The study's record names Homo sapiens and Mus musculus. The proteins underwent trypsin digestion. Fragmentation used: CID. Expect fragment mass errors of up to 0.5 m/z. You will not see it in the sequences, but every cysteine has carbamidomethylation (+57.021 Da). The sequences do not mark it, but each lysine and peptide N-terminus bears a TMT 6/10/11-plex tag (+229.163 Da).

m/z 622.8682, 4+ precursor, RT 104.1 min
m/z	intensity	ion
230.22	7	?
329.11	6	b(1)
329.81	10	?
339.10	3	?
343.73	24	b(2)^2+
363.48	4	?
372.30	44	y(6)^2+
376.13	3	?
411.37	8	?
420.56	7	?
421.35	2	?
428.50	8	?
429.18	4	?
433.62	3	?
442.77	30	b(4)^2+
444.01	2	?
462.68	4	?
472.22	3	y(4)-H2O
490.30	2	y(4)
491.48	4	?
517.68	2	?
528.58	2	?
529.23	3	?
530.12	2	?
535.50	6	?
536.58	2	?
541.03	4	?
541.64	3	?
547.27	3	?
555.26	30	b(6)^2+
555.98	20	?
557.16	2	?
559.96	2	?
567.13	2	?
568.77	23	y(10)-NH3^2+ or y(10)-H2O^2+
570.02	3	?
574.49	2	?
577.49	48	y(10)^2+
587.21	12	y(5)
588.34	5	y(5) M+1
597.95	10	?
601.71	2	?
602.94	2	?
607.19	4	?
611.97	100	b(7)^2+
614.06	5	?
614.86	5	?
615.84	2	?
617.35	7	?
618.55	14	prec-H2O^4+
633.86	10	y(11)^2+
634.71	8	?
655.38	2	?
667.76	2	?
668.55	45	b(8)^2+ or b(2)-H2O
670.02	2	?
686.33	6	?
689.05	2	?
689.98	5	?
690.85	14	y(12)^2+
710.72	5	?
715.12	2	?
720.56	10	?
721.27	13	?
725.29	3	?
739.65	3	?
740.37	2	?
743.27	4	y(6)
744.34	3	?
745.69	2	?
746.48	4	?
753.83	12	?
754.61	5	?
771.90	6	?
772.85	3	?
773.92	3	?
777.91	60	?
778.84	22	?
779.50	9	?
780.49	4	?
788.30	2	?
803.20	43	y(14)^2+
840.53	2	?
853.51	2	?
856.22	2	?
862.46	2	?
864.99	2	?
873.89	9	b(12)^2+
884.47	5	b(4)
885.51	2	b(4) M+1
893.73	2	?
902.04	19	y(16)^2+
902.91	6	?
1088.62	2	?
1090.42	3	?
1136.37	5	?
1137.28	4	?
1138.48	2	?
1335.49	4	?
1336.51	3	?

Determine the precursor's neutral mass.
The expression (m/z − 1.00728) × 4 evaluates to 2487.444 Da.

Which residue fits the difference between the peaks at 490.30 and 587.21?
The gap comes to 96.91. The residue that fits is proline (P), residue mass 97.05.

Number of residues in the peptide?
It has 18 residues.

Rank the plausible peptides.
VKPTPQLLPPTDRPMSPR
Assignment confidence: very high

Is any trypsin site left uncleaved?
There are none.

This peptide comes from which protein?
Caskin-1 (Caskin1, Q6P9K8, Mus musculus), residues 806 to 823.